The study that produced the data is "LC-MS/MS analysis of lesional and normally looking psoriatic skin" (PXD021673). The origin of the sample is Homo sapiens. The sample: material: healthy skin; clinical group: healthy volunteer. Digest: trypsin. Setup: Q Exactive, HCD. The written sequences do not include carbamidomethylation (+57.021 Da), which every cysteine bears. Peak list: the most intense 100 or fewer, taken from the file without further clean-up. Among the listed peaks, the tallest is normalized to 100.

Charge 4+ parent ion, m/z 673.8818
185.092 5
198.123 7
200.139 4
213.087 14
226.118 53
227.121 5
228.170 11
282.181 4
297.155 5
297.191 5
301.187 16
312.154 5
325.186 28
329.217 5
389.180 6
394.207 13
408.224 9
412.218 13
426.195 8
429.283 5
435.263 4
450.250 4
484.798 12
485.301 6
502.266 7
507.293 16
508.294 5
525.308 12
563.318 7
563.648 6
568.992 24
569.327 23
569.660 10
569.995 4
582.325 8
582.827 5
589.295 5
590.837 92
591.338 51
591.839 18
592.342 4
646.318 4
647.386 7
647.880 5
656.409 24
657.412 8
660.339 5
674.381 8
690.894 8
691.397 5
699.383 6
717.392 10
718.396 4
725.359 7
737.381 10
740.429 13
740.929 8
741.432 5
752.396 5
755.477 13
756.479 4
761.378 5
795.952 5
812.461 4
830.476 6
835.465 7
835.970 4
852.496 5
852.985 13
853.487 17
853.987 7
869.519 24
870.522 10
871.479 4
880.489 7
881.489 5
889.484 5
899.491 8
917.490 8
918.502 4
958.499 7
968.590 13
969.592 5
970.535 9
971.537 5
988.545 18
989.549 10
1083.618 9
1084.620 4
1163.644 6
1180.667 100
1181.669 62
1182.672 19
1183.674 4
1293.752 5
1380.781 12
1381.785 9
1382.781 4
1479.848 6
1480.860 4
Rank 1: VKTPSFGISAPQVSIPDVNVNLKGPK, 99%
Formula: C122H202N32O36 | Monoisotopic mass: 2691.4960 Da | Bonds covered: 16 of 25 | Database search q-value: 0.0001 | Protein match: Neuroblast differentiation-associated protein AHNAK (AHNAK, Q09666) | Protein's organism: Homo sapiens | Measured neutral mass: 2691.498 Da | Stretches of unproven order: V1-K2, P4-G7, S9-A10, P11-Q12, N21-L22, G24-K26
Fragment assignments: internal-PS 185.092, internal-PQ-28 198.123, internal-PD 213.087, internal-PQ 226.118, internal-PQ 13C 227.121, b2 228.170, internal-APQ 297.155, y3 301.187, internal-PDV 312.154, internal-PQV 325.186, b3 329.217, internal-PSFG 389.180, internal-PQVS 412.218, internal-PDVN 426.195, y4 429.283, y8^2 435.263, b9-18^2 450.250, y9^2 484.798, y9^2 13C 485.301, internal-PSFGI 502.266, y16^3 568.992, y16^3 13C 569.327, y16^3 13C2 569.660, y16^3 13C3 569.995, y11-17^2 582.325, y11-17^2 13C 582.827, internal-PSFGIS 589.295, y11^2 590.837, y11^2 13C 591.338, y11^2 13C2 591.839, y11^2 13C3 592.342, y12^2 647.386, y6 656.409, y6 13C 657.412, y13^2 690.894, y13^2 13C 691.397, b7-18 699.383, b7 717.392, b7 13C 718.396, y14^2 740.429, y14^2 13C 740.929, y14^2 13C2 741.432, y7 755.477, y7 13C 756.479, y15-17^2 795.952, b8-18 812.461, b8 830.476, y8-17 852.496, y16^2 852.985, y16^2 13C 853.487, y16^2 13C2 853.987, y8 869.519, y8 13C 870.522, b9-18 899.491, y9 968.590, y9 13C 969.592, b10-18 970.535, b10-18 13C 971.537, b10 988.545, b10 13C 989.549, y10 1083.618, y10 13C 1084.620, y11-17 1163.644, y11 1180.667, y11 13C 1181.669, y11 13C2 1182.672, y11 13C3 1183.674, y12 1293.752, y13 1380.781, y13 13C 1381.785, y13 13C2 1382.781, y14 1479.848, y14 13C 1480.860